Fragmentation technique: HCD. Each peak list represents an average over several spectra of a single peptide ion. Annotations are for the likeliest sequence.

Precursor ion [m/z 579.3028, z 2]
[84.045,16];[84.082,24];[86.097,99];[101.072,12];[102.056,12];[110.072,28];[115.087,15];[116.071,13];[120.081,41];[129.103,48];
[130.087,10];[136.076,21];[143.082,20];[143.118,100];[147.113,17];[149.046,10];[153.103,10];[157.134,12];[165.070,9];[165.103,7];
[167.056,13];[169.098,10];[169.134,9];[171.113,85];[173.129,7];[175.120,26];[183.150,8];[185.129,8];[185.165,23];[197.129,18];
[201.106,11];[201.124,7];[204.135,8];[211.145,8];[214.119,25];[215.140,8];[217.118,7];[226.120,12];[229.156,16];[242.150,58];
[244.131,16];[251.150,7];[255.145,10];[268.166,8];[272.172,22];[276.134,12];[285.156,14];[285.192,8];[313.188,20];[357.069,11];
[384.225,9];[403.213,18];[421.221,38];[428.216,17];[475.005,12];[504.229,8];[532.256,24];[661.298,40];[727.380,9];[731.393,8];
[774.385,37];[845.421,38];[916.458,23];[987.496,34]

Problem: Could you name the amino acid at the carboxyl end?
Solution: R, that is, arginine.

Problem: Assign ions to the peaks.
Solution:
y1+: 175.120
y2+: 272.172
y3+: 403.213
y4+: 532.256
y5+: 661.298
y6+: 774.385
y7+: 845.421
y8+: 916.458
y9+: 987.496
b2+: 171.113
b3+: 242.150
b4+: 313.188
b5+: 384.225
y2-NH3+: 255.145
b2-H2O+: 153.103
a2+: 143.118
a4+: 285.192
int. AA-CO: 115.087
int. AA: 143.082
int. AL-CO: 157.134
int. AL: 185.129
int. AAA: 214.119
immonium E-H2O: 84.045
immonium L/I: 86.097
immonium E: 102.056

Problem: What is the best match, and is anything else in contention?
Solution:
1. AVAAALEQ(+0.98)MPR [near certain, 99%]

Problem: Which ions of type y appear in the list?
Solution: y1, y2, y3, y4, y5, y6, y7, y8 and y9.

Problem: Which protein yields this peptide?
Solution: Dihydrolipoyllysine-residue acetyltransferase component of pyruvate dehydrogenase complex (aceF, P06959), residues 466 to 476.

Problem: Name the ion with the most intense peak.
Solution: The ion a2+ gives the peak at m/z 143.118; it corresponds to the first 2 residues (AV), charge 1+, minus CO.

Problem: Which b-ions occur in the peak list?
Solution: b2, b3, b4 and b5.